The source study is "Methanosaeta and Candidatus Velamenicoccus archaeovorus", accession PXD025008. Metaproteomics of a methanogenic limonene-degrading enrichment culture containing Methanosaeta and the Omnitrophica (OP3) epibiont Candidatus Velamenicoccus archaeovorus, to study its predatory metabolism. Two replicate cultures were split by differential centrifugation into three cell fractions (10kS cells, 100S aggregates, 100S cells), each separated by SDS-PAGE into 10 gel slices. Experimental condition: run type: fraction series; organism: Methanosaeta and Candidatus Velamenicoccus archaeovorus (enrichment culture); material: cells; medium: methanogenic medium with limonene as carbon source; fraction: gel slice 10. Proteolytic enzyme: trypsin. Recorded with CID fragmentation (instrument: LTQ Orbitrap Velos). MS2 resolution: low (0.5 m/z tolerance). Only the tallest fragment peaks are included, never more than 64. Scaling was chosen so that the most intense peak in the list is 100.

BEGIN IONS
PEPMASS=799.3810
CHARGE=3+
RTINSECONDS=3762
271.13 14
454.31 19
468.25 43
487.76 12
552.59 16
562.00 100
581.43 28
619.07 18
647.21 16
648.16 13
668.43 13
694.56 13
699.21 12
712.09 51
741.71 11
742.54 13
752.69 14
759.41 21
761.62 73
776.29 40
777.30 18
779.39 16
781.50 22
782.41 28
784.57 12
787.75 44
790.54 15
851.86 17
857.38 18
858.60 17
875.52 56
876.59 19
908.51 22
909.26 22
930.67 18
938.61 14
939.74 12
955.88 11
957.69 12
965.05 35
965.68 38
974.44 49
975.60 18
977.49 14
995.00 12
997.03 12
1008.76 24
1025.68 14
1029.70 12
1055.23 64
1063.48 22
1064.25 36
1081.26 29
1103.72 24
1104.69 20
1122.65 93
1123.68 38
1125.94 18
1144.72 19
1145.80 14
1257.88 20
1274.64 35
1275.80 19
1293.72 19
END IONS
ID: NGVDFDGAVVEGNPSDEIISYAK
Reliability: 99%
Elemental formula: C104H158N26O39
Intensity explained: 62%
Bond coverage: 15 of 22
Peaks accounted for: y4 = 468.25, y5 = 581.43, y6 = 694.56, y8 = 938.61, y9 = 1025.68, y10 = 1122.65, y10(2+) = 562.00, y11(2+) = 619.07, y12 = 1293.72, y13(2+) = 712.09, y14(2+) = 761.62, y20(2+) = 1063.48, b3 = 271.13, b8 = 776.29, b10 = 974.44, b11 = 1103.72, b11(2+) = 552.59, b13 = 1274.64, b16(2+) = 787.75, b17(2+) = 851.86, b18(2+) = 908.51, b19(2+) = 965.05, b20(2+) = 1008.76, b22(2+) = 1125.94, b8-NH3 = 759.41, b9-H2O = 857.38, b21-H2O(2+) = 1081.26, b8 isotope = 777.30, b10 isotope = 975.60, b11 isotope = 1104.69, y10 isotope = 1123.68, b13 isotope = 1275.80